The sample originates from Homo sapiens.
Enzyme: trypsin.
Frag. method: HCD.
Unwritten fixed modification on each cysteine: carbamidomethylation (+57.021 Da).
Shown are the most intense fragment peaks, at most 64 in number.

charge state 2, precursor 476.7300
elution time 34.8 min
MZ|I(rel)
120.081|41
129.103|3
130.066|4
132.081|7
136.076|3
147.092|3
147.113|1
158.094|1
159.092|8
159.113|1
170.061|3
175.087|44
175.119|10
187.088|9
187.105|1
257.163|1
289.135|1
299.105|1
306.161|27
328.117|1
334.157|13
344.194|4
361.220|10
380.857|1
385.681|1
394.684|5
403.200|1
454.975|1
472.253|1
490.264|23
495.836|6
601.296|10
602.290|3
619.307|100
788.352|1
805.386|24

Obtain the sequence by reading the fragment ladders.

The precursor has m/z 476.7300 and charge 2+, which gives a neutral mass of 951.445 Da.

Reading from the C-terminal end, the y series starts at water plus a proton (19.018):
y1 175.119: +156.101 = R
y3 361.220: +186.101 = maybe S + V; order not shown
y4 490.264: +129.044 = a gap consistent with E
y5 619.307: +129.043 = E
y6 805.386: +186.079 = W
Spacing between the final y ion and MH+: 147.07 = F

Together the steps give FWE[129.044 Da][186.101 Da]R, with each open stretch written as its mass.

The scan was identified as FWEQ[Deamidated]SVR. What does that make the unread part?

- Q[Deamidated]: calculated 129.043, observed 129.044
- SV: calculated 186.100, observed 186.101
Total: 951.445 Da calculated, 951.445 Da from the precursor.

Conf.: almost certain, 99%
Assignments: {"619.31": "y5", "120.08": "immonium F", "306.16": "a2", "805.39": "y6", "490.26": "y4", "334.16": "b2", "175.12": "y1", "361.22": "y3", "601.30": "y5-H2O", "159.09": "immonium W", "394.68": "y6-NH3^2+", "344.19": "y3-NH3", "403.20": "y6^2+", "158.09": "y1-NH3", "472.25": "y4-H2O", "257.16": "y2-NH3"}